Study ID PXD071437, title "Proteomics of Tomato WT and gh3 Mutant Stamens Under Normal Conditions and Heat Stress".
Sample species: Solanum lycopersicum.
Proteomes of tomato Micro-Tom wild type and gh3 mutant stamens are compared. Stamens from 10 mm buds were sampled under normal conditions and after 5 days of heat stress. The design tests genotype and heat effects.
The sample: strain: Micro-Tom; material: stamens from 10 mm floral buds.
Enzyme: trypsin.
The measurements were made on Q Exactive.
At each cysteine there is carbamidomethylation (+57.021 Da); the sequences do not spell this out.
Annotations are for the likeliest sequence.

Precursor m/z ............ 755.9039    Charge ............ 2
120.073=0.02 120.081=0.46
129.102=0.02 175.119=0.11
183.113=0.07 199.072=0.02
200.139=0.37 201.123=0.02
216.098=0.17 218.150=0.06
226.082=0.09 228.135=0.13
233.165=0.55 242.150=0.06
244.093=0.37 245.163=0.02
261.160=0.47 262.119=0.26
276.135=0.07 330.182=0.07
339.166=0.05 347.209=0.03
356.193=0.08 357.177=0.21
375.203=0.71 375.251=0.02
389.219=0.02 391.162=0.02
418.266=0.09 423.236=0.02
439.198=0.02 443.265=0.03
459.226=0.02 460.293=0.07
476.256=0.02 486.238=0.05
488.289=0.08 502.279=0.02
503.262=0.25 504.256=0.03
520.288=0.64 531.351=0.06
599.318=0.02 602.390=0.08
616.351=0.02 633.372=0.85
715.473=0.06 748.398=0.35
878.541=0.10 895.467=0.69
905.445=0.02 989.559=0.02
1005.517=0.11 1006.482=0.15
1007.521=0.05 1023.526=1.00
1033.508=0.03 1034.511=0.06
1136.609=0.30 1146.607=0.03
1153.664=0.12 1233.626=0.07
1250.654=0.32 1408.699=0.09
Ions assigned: y8 = 1023.526 | y5 = 633.372 | b3 = 375.203 | y7 = 895.467 | y4 = 520.288 | a2 = 233.165 | b2 = 261.160 | immonium F = 120.081 | internal-NI-CO = 200.139 | y6 = 748.398 | y10 = 1250.654 | y9 = 1136.609 | internal-FN = 262.119 | y4-NH3 = 503.262 | internal-NI = 228.135 | y8-H2O = 1005.517 | y1 = 175.119 | b4 = 488.289 | internal-NIQ = 356.193 | a4 = 460.293 | internal-QF = 276.135 | y10-NH3 = 1233.626 | internal-IQ = 242.150 | a3 = 347.209 | y3 = 423.236 | internal-IQF = 389.219 | internal-QFD = 391.162 | b5 = 616.351 | b5-NH3 = 599.318 | y4-H2O = 502.279
Rank 1: LFNIQFDIPTFR (near certain)
Calculated mass: 1509.7980 Da | Precursor mass error: -3.1 ppm | Intensity explained: 78% | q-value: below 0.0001 | Taxon: Solanum lycopersicum | Precursor neutral mass: 1509.793 Da